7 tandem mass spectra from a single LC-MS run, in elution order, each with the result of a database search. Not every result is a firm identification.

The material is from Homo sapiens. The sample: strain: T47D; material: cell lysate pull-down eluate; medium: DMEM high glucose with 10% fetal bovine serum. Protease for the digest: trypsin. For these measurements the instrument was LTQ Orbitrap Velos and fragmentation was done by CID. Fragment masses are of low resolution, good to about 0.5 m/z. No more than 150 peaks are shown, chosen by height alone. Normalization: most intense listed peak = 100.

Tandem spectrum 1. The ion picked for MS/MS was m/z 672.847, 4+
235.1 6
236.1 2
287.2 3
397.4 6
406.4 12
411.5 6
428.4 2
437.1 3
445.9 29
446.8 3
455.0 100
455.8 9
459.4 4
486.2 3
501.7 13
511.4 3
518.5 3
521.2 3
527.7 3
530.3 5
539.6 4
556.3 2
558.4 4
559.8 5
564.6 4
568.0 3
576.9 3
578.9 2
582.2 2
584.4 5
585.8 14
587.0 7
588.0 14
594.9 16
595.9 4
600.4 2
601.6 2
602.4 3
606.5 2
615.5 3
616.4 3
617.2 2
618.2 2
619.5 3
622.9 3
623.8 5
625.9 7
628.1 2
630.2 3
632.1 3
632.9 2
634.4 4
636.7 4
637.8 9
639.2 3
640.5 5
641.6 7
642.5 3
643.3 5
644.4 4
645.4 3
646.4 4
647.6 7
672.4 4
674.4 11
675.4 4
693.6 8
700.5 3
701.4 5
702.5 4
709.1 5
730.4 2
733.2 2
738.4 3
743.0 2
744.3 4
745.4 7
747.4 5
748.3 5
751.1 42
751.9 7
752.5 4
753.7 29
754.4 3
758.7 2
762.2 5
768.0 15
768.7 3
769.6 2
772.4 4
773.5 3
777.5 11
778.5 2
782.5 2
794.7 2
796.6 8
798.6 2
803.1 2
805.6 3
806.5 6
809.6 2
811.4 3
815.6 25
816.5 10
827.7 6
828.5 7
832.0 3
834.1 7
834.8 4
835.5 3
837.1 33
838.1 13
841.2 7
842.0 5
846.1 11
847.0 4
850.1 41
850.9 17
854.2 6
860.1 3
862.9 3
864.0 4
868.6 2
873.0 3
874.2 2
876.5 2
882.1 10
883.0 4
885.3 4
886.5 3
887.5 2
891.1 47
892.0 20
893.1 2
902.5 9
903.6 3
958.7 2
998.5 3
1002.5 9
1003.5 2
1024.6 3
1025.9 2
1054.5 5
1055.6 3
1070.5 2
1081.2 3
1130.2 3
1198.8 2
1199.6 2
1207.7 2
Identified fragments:
mz,ion
459.4,y4
406.4,y7(2+)
455.0,y8(2+)
594.9,y10(2+)
777.5,y13(2+)
846.1,y14(2+)
902.5,y15(2+)
753.7,y19(3+)
772.4,b7
998.5,b9
693.6,b12(2+)
751.1,b13(2+)
815.6,b14(2+)
891.1,b15(2+)
768.0,b20(3+)
837.1,y14-H2O(2+)
882.1,b15-H2O(2+)
Leading candidate: TSNKPLMIIHHLDEC[Trioxidation]PHSQALKK [fairly confident, 90%]
Modifications: trioxidation on C15 | Taxon: Homo sapiens

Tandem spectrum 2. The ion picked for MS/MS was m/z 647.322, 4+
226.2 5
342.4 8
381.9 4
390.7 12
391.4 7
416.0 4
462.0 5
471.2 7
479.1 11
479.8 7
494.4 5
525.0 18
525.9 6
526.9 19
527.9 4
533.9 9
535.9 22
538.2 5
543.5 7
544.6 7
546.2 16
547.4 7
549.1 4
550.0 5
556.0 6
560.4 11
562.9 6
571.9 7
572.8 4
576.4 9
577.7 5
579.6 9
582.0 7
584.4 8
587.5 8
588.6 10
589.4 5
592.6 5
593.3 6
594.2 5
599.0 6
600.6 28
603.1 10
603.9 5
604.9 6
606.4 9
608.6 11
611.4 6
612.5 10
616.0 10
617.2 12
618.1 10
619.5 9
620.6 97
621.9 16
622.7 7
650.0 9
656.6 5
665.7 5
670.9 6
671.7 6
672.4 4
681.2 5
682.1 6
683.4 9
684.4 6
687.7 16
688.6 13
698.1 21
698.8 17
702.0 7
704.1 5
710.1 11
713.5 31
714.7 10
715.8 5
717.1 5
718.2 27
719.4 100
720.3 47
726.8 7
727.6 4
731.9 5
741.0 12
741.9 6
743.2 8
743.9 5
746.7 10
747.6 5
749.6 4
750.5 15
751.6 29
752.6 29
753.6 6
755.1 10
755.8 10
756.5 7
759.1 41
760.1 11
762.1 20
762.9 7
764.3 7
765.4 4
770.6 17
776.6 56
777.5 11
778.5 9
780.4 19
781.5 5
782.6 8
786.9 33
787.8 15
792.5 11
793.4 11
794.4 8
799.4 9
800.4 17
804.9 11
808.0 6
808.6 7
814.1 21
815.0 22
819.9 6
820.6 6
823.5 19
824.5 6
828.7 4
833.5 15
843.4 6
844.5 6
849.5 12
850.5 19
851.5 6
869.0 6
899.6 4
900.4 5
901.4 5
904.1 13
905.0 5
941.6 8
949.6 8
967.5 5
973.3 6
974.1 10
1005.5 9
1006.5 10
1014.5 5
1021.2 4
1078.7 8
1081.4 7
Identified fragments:
mz,ion
941.6,y8
650.0,y11(2+)
786.9,y13(2+)
719.4,y18(3+)
901.4,b8
1014.5,b9
576.4,b10(2+)
759.1,b13(2+)
823.5,b14(2+)
776.6,b20(3+)
Leading candidate: TSNKPLM[Oxidation]IIHHLDEC[Carbamidomethyl]PHSQ[Deamidated]ALK [leaning, 65%]

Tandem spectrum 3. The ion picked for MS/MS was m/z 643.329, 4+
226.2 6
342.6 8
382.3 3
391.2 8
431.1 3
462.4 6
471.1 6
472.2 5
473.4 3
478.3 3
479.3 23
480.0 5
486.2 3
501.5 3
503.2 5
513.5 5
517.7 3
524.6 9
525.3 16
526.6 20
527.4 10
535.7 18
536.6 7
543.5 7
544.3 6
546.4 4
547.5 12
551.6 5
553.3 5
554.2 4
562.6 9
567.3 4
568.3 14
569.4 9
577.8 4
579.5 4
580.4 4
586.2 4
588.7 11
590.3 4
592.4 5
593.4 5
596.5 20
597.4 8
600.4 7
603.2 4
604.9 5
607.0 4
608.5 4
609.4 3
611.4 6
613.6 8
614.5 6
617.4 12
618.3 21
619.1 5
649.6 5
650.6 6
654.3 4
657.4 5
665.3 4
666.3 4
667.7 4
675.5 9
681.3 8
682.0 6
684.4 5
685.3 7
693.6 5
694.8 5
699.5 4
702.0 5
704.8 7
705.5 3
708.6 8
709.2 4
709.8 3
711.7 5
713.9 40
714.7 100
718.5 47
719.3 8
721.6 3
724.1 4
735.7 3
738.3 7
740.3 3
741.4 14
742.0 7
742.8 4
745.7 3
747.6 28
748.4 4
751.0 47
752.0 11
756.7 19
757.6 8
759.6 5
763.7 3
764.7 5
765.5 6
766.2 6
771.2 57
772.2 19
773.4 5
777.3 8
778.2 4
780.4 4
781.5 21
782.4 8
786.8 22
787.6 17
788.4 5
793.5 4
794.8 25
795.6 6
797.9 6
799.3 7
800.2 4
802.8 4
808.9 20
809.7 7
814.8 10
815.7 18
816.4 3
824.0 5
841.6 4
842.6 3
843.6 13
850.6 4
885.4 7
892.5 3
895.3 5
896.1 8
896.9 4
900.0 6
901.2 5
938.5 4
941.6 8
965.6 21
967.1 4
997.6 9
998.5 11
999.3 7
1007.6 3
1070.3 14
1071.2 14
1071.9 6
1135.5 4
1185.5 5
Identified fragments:
mz,ion
781.5,y7
391.2,y7(2+)
1070.3,y9
535.7,y9(2+)
1185.5,y10
718.5,y12(2+)
479.3,y12(3+)
786.8,y13(2+)
843.6,y14(2+)
965.6,y16(2+)
713.9,y18(3+)
794.8,y20(3+)
431.1,b4
885.4,b8
998.5,b9
1135.5,b10
568.3,b10(2+)
751.0,b13(2+)
815.7,b14(2+)
675.5,b17(3+)
771.2,b20(3+)
808.9,b21(3+)
782.4,y7 13C
999.3,b9 13C
Leading candidate: TSNKPLMIIHHLDEC[Carbamidomethyl]PHSQ[Deamidated]ALK [fairly confident, 90%]
Modifications: carbamidomethylation on C15 and deamidation on Q19 | Taxon: Homo sapiens

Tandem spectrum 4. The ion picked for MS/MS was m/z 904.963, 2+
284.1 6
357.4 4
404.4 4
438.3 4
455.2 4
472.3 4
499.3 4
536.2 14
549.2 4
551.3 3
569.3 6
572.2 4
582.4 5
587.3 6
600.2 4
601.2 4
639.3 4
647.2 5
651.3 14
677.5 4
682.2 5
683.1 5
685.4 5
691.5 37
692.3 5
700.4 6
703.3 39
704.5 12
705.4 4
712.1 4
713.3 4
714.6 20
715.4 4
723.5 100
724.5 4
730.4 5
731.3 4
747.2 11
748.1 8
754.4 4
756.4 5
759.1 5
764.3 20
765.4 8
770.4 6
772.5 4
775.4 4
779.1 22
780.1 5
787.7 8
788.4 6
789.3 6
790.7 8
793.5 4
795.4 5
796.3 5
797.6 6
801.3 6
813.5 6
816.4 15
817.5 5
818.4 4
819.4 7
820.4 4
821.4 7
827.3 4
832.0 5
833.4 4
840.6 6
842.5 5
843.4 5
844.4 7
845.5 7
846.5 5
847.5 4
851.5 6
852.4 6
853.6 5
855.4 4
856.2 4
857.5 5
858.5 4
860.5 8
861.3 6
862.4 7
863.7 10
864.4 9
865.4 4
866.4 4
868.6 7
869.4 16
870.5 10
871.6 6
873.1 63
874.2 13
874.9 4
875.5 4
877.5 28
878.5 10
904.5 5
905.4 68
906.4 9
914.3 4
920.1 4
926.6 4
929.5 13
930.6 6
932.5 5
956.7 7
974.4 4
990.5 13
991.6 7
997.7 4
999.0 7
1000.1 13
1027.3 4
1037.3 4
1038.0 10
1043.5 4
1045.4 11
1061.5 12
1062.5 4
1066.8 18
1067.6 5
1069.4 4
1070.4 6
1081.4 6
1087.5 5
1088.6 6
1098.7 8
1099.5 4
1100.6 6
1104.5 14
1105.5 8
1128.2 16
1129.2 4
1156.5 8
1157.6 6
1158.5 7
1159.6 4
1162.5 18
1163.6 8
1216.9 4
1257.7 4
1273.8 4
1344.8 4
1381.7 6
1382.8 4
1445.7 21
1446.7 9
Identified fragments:
mz,ion
536.2,y4
651.3,y5
764.3,y6
877.5,y7
990.5,y8
1061.5,y9
1162.5,y10
1445.7,y13
723.5,y13(2+)
869.4,y15(2+)
647.2,b6
819.4,b8
1045.4,b10
1158.5,b11
747.2,y6-NH3
1043.5,y9-H2O
714.6,y13-H2O(2+)
779.1,y14-H2O(2+)
801.3,b8-H2O
914.3,b9-H2O
860.5,y15-H2O(2+) or y7-NH3
765.4,y6 13C
820.4,b8 13C
878.5,y7 13C
991.6,y8 13C
1062.5,y9 13C
1159.6,b11 13C
1163.6,y10 13C
1446.7,y13 13C
Leading candidate: AYEPADTALLLDNM[Oxidation]KK [confident, 99%]
Modifications: oxidation on M14 | Taxon: Homo sapiens

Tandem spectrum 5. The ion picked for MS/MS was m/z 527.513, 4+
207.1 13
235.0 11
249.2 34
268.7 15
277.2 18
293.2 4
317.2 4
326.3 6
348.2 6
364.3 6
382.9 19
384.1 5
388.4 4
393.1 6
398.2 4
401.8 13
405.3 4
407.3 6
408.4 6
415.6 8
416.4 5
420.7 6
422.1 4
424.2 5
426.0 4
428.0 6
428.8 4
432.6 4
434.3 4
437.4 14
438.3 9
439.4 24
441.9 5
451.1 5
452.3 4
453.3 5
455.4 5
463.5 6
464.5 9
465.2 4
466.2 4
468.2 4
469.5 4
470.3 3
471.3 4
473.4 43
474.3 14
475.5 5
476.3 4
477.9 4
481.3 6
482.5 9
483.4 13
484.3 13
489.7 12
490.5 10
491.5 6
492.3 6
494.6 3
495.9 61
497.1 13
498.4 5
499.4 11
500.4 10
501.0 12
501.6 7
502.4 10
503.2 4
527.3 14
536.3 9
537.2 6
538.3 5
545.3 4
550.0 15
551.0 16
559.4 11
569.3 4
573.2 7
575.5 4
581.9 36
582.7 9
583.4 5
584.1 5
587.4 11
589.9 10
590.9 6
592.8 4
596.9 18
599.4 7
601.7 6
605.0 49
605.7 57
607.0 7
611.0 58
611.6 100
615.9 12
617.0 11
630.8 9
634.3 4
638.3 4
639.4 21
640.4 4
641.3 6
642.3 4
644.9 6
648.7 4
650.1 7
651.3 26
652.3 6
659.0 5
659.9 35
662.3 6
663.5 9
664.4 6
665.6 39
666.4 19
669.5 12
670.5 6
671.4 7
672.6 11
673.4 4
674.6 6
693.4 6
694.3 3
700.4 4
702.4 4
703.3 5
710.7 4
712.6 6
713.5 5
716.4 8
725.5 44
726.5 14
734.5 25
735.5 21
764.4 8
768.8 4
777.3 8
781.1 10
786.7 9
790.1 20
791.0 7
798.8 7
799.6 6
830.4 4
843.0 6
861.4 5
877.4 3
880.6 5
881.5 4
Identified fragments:
mz,ion
536.3,y4
651.3,y5
764.4,y6
877.4,y7
495.9,y8(2+)
581.9,y10(2+)
639.4,y11(2+)
611.0,y16(3+)
665.6,y17(3+)
277.2,b2
348.2,b3
662.3,b5
830.4,b7
473.4,b8(2+)
559.4,b10(2+)
615.9,b11(2+)
672.6,b12(2+)
786.7,b14(2+)
249.2,a2
652.3,y5 13C
Leading candidate: LYAYEPADTALLLDNM[Oxidation]KK and a sodium ion in place of a proton (+21.982 Da), position not fixed by the fragments [fairly confident, 90%]
Taxon: Homo sapiens

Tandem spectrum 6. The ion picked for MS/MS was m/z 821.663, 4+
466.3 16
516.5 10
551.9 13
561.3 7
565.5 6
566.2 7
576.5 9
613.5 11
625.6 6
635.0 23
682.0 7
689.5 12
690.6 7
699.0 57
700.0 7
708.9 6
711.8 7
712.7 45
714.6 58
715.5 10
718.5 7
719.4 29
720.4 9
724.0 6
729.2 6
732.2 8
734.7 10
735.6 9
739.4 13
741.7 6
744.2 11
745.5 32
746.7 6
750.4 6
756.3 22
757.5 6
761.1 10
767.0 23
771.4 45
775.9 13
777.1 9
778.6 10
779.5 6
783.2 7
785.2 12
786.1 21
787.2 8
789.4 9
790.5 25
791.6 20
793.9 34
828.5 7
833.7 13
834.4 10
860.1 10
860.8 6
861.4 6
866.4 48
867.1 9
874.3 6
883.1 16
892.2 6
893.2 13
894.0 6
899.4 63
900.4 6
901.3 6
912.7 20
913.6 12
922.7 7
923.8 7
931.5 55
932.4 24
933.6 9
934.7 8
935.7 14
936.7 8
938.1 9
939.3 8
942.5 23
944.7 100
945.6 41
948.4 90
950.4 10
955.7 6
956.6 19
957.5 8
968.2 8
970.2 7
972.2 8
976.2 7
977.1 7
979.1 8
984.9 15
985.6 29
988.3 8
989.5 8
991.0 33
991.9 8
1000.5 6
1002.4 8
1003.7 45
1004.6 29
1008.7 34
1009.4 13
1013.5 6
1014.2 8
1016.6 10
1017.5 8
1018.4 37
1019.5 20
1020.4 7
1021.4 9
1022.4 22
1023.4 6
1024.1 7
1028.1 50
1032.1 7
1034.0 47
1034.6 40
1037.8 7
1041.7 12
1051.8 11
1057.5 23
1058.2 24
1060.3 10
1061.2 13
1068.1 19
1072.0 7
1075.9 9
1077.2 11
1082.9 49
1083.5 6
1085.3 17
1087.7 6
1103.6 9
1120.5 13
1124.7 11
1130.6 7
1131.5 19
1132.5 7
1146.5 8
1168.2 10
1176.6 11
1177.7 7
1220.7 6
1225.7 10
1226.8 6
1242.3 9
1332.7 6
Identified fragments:
mz,ion
719.4,y6
834.4,y7
931.5,y8
1018.4,y9
1131.5,y10
699.0,y12(2+)
1022.4,y17(2+)
1072.0,y18(2+)
1242.3,y21(2+)
866.4,y22(3+)
899.4,y23(3+)
948.4,y24(3+)
991.0,y25(3+)
1034.0,y26(3+)
944.7,b16(2+)
1008.7,b17(2+)
1077.2,b18(2+)
1225.7,b21(2+)
720.4,y6 13C
932.4,y8 13C
1019.5,y9 13C
1132.5,y10 13C
Leading candidate: LAEQFVLLNLVYETTDKHLSPDGQYVPR + a calcium ion in place of two protons (+37.947 Da) (site open) [fairly confident, 90%]
Taxon: Homo sapiens

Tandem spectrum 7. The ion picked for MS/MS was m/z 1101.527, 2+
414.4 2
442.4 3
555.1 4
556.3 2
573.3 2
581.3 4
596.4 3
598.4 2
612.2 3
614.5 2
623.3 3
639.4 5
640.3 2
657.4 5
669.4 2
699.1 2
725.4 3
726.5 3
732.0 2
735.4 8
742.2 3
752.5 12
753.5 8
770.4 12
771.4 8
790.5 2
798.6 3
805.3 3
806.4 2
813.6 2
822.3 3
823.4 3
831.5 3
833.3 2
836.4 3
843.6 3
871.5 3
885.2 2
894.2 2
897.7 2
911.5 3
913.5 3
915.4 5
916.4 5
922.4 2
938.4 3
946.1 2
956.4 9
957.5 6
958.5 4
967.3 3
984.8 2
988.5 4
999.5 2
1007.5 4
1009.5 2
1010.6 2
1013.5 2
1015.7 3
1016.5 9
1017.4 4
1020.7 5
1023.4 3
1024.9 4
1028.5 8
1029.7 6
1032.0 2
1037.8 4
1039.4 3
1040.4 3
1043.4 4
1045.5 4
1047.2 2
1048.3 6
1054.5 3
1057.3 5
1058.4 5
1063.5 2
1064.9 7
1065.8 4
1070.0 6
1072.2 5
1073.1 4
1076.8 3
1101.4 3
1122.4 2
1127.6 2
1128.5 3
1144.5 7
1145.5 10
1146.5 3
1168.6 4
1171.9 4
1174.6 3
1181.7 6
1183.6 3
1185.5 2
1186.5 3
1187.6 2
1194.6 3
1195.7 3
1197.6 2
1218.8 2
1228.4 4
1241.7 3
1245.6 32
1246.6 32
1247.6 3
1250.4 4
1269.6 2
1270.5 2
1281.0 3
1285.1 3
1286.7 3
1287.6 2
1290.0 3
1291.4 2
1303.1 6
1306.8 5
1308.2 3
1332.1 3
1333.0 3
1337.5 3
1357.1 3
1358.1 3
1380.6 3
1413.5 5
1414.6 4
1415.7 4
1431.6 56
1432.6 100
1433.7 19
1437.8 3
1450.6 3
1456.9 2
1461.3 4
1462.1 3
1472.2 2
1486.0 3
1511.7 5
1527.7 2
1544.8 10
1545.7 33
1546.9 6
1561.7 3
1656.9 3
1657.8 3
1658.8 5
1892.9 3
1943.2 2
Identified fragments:
mz,ion
623.3,y5
915.4,y7
1016.5,y8
1145.5,y9
1246.6,y10
1432.6,y11
1545.7,y12
1658.8,y13
657.4,b6
770.4,b7
956.4,b8
1186.5,b10
1450.6,b12
1892.9,b16
999.5,y8-NH3
1128.5,y9-NH3
1415.7,y11-NH3
938.4,b8-H2O
1168.6,b10-H2O
1269.6,b11-H2O
1561.7,b13-H2O
752.5,y6 or b7-H2O
771.4,b7 13C
957.5,b8 13C
1017.4,y8 13C
1146.5,y9 13C
1187.6,b10 13C
1247.6,y10 13C
Leading candidate: GWGDQLIWTQ[Deamidated]TYEEALYK [fairly confident, 95%]
Modifications: deamidation on Q10 | Taxon: Homo sapiens